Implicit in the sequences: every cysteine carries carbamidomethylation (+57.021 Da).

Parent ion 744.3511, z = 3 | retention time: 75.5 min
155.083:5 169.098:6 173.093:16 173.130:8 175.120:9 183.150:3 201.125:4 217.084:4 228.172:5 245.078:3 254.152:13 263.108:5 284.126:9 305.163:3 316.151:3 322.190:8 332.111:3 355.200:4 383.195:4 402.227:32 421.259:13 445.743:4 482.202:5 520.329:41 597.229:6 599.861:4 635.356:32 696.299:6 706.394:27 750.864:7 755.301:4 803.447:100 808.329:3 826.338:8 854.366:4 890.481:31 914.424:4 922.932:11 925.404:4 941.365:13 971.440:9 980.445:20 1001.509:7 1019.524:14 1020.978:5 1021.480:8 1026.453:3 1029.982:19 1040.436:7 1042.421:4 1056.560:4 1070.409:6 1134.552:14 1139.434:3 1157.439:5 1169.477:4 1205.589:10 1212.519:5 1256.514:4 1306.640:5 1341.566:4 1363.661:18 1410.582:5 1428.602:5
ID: ATVDTNEHGTADESPADVVFR [0.99]
Chemical formula: C93H143N27O37
Theoretical neutral mass: 2230.0138 Da
Backbone bonds with an ion: 17 of 20
Residues whose order the peaks leave open: A1-T2, T5-E7
Peak identities:
m/z 155.083: b2-H2O
m/z 169.098: internal-PA
m/z 173.093: b2
m/z 173.130: internal-TV-CO
m/z 175.120: y1
m/z 201.125: internal-TV
m/z 217.084: internal-DT
m/z 245.078: internal-DE
m/z 254.152: b3-H2O
m/z 284.126: internal-PAD
m/z 305.163: y2-NH3
m/z 316.151: internal-TVD
m/z 322.190: y2
m/z 332.111: internal-DES
m/z 383.195: internal-PADV
m/z 402.227: y7 2+
m/z 421.259: y3
m/z 445.743: y8 2+
m/z 482.202: internal-TNEH
m/z 520.329: y4
m/z 635.356: y5
m/z 706.394: y6
m/z 750.864: y14 2+
m/z 803.447: y7
m/z 890.481: y8
m/z 914.424: y17-NH3 2+
m/z 922.932: y17 2+
m/z 925.404: b9
m/z 971.440: y18-H2O 2+
m/z 980.445: y18 2+
m/z 1001.509: y9-H2O
m/z 1019.524: y9
m/z 1020.978: y19-H2O 2+
m/z 1021.480: y19-H2O 2+ iso1
m/z 1026.453: b10
m/z 1029.982: y19 2+
m/z 1134.552: y10
m/z 1205.589: y11
m/z 1212.519: b12
m/z 1306.640: y12
m/z 1341.566: b13
m/z 1363.661: y13
m/z 1410.582: b14-H2O
m/z 1428.602: b14

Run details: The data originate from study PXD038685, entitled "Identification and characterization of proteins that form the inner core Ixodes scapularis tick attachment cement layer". The study's record names Ixodes scapularis and Oryctolagus cuniculus. Conditions of this sample: extract: urea protein extract, trypsin digest. The digest was prepared with trypsin. The instrument used was Q Exactive HF.